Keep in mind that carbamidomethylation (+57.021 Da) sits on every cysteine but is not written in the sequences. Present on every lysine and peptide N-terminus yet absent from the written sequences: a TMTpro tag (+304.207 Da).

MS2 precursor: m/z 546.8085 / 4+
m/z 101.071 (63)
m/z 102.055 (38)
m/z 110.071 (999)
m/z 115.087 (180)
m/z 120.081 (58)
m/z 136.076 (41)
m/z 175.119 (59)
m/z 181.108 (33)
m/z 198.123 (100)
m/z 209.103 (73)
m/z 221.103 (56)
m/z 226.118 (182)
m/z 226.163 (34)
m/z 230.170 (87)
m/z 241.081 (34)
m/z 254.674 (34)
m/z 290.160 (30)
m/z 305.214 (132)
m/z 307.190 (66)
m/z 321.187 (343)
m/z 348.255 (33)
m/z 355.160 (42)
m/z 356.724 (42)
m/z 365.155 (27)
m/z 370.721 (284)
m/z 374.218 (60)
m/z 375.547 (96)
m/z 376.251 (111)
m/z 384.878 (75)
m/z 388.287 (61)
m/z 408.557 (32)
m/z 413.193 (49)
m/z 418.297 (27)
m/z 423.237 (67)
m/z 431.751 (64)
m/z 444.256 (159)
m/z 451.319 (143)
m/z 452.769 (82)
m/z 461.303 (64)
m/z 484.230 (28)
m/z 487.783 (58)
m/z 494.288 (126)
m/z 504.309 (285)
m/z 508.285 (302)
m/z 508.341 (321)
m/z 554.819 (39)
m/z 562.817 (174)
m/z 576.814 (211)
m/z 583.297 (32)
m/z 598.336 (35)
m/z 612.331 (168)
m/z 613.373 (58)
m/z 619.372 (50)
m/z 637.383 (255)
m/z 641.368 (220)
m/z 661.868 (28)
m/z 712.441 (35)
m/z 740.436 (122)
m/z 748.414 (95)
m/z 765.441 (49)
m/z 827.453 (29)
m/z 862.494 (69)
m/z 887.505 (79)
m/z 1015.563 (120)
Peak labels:
y_1 +K	451.319
y_1^2+	226.163
y_2 +G	508.341
y_2^2+	254.674
y_3 +E	637.383
y_4 +Q	765.441
y_5 +P	862.494
y_5^2+	431.751
b_1 +A	376.251
b_2 +Q	504.309
b_3 +H	641.368
b_3^2+	321.187
b_4 +V	740.436
b_4^2+	370.721
b_5 +F	887.505
b_5^2+	444.256
b_6 +Q	1015.563
b_6^2+	508.285
b_7^2+ +H	576.814
b_7^3+	384.878
b_8^2+ +A	612.331
b_8^3+	408.557
b_9^2+ +V	661.868
y_3-H2O	619.372
y_4-NH3	748.414
y_4-H2O^2+	374.218
y_5-NH3^2+	423.237
a_1	348.255
a_3	613.373
a_4	712.441
internal HA-CO	181.108
internal PQ-CO	198.123
internal HA	209.103
internal PQ	226.118
internal PQE	355.160
internal FQH	413.193
internal FQHA	484.230
imm(Q)	101.071
imm(E)	102.055
imm(H)	110.071
imm(F)	120.081
intact tag	305.214
Peptide: AQHVFQHAVPQEGK
Confidence: high, 99%
Cleavages seen: 13 of 13; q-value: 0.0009; Taxon: Homo sapiens; Residues whose order the peaks leave open: none

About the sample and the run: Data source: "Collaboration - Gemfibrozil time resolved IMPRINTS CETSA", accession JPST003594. Sample source (organism): Homo sapiens. Recorded for this sample: strain: PC3; fraction: 12. The protein sample was treated with trypsin for digestion. These are HCD spectra acquired on Q Exactive.